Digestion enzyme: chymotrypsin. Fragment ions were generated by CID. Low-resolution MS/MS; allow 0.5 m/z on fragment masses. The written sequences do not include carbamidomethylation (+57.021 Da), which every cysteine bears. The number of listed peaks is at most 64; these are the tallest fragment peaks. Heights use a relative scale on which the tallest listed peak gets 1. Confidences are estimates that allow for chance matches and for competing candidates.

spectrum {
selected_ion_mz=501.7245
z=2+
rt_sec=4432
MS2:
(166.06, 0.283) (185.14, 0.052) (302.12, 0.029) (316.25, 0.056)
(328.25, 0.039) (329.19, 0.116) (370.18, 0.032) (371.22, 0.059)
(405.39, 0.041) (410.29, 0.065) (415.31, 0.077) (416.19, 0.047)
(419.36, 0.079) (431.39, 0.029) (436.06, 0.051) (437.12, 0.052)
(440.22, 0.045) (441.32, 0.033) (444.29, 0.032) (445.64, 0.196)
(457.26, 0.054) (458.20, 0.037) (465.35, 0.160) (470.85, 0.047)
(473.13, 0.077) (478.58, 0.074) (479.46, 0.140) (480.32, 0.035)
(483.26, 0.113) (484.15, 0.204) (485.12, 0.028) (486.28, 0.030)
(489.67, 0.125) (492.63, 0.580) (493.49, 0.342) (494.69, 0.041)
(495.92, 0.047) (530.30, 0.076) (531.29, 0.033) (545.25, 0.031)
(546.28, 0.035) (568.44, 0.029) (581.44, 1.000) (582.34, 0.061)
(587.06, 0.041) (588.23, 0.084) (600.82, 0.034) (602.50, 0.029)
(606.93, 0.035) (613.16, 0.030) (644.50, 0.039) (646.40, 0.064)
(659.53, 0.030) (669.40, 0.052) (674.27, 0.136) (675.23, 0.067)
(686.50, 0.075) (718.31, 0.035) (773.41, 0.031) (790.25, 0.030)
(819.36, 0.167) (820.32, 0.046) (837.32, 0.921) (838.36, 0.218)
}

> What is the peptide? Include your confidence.
1. VLDSDGSYF | high

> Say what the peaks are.
y(1)+ = 166.06 | a(2)+ = 185.14 | b(3)+ = 328.25 | y(2)+ = 329.19 | b(4)+ = 415.31 | y(3)+ = 416.19 | y(4)+ = 473.13 | prec-H2O++ = 492.63 | b(5)+ = 530.30 | b(5)+ M+1 = 531.29 | y(5)+ = 588.23 | b(7)+ = 674.27 | y(7)+ = 790.25 | b(8)-H2O+ = 819.36 | b(8)-H2O+ M+1 = 820.32 | b(8)+ = 837.32 | b(8)+ M+1 = 838.36

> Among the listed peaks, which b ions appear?
b3, b4, b5, b7 and b8.

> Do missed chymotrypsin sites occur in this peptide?
Missed cleavages: 2; C-terminal to L2 and Y8.